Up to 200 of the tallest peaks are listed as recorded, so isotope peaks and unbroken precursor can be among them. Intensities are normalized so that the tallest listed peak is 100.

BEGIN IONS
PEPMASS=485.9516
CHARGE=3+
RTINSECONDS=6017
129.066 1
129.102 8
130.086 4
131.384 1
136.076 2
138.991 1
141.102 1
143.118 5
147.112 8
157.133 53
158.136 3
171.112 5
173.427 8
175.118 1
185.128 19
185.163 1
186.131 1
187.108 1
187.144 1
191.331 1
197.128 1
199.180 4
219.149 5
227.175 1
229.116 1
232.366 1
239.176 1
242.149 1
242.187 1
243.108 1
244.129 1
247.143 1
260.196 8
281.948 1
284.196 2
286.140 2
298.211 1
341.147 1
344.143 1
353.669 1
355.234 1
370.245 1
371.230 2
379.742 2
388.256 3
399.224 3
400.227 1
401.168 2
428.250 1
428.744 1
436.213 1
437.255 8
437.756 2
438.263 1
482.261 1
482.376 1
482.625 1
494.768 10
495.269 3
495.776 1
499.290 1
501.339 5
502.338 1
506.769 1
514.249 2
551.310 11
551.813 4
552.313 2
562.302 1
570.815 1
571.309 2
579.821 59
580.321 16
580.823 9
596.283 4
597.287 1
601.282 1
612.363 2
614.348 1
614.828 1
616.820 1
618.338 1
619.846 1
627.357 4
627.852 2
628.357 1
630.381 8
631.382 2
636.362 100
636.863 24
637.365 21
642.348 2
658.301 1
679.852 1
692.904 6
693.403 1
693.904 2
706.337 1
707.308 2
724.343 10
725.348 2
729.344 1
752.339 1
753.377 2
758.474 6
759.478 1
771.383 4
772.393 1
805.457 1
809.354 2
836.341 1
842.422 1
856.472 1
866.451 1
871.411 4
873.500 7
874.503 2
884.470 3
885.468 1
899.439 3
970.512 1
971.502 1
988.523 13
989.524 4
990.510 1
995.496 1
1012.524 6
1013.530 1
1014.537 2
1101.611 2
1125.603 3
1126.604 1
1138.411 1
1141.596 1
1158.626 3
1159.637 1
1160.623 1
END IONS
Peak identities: 147.112 = y1 +K, 260.196 = y2 +L, 388.256 = y3 +Q, 501.339 = y4 +L, 630.381 = y5 +E, 758.474 = y6 +K, 379.742 = y6 2+, 873.500 = y7 +D, 437.255 = y7 2+, 988.523 = y8 +D, 494.768 = y8 2+, 1101.611 = y9 +L, 551.310 = y9 2+, 1158.626 = y10 +G, 579.821 = y10 2+, 636.362 = y11 2+ +L, 692.904 = y12 2+ +L, 185.128 = b2 +AL, 298.211 = b3 +L, 355.234 = b4 +G, 129.102 = y1-H2O, 130.086 = y1-NH3, 242.187 = y2-H2O, 370.245 = y3-H2O, 371.230 = y3-NH3, 856.472 = y7-NH3, 428.250 = y7-H2O 2+, 428.744 = y7-NH3 2+, 970.512 = y8-H2O, 971.502 = y8-NH3, 570.815 = y10-H2O 2+, 571.309 = y10-NH3 2+, 627.357 = y11-H2O 2+, 157.133 = a2, 143.118 = int LG-CO, 171.112 = int LG, 199.180 = int LL-CO, 227.175 = int LL, 229.116 = int LD, 242.149 = int LQ, 244.129 = int DK, 284.196 = int LLG, 286.140 = int GLD, 344.143 = int LDD, 399.224 = int LGLD, 401.168 = int GLDD, 499.290 = int KELQ, 158.136 = a2 13C, 186.131 = b2 13C, 400.227 = int LGLD 13C, 437.756 = y7 2+ 13C, 495.269 = y8 2+ 13C, 502.338 = y4 13C, 551.813 = y9 2+ 13C, 552.313 = y9 2+ 13C2, 580.321 = y10 2+ 13C, 580.823 = y10 2+ 13C2, 631.382 = y5 13C, 636.863 = y11 2+ 13C, 637.365 = y11 2+ 13C2, 693.403 = y12 2+ 13C, 693.904 = y12 2+ 13C2, 759.478 = y6 13C, 874.503 = y7 13C, 989.524 = y8 13C, 1159.637 = y10 13C
What it could be:
1) ALLGLDDKELQLK (confidence 99%)
Modifications: none | Calculated monoisotopic mass: 1454.8344 Da | Cleavages seen: 12 of 12 | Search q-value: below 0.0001 | Protein match: ParB-like protein (CLOSTASPAR_00112, C0CT17) | Position in protein: 212-224 | Observed mass: 1454.833 Da | Residues whose order the peaks leave open: none

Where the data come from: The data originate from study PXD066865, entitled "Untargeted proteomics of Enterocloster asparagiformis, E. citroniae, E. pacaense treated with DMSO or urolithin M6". Sample conditions: material: cell lysate; treatment: vehicle (DMSO); time: 4 h. Digestion protease: trypsin. The instrument used was Orbitrap Fusion.